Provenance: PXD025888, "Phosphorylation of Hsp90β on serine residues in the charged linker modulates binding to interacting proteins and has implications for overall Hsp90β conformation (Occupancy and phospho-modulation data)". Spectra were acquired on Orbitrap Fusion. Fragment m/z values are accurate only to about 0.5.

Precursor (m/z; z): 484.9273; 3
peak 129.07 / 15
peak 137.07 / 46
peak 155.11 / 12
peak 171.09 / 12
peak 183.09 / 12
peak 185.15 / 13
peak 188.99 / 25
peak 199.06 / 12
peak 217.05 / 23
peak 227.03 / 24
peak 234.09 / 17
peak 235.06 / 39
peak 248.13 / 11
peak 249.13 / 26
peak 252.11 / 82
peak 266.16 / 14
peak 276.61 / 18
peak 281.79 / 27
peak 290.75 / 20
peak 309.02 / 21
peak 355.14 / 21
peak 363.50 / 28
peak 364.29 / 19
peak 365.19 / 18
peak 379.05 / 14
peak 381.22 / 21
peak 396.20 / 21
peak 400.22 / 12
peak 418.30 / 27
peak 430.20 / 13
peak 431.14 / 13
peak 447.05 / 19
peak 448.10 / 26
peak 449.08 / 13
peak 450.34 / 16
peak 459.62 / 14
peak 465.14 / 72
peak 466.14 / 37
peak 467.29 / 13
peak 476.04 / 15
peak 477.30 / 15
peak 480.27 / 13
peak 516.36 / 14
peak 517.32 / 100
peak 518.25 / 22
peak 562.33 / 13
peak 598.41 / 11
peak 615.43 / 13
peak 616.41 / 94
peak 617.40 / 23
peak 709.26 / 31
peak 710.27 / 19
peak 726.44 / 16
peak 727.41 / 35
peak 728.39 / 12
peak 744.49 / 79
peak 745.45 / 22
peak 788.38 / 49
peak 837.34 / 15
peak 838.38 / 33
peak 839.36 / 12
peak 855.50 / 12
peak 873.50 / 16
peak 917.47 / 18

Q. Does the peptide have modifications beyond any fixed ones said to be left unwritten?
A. Yes; a heavy SILAC label on R11 and a heavy SILAC label on K13.

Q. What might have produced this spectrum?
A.
1. NHGSSPEQVVR(+10)PK(+8) (0.99)

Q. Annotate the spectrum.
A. 155.11 = y1 +K(+8), 418.30 = y3 +R(+10)P, 517.32 = y4 +V, 616.41 = y5 +V, 744.49 = y6 +Q, 873.50 = y7 +E, 396.20 = b4, 290.75 = b6 2+ +SP, 709.26 = b7 +E, 355.14 = b7 2+, 837.34 = b8 +Q, 137.07 = y1-H2O, 598.41 = y5-H2O, 465.14 = b5-H2O, 281.79 = b6-H2O 2+, 234.09 = b2-H2O or y2-H2O, 252.11 = b2 or y2, 617.40 = y5 iso1, 710.27 = b7 iso1, 745.45 = y6 iso1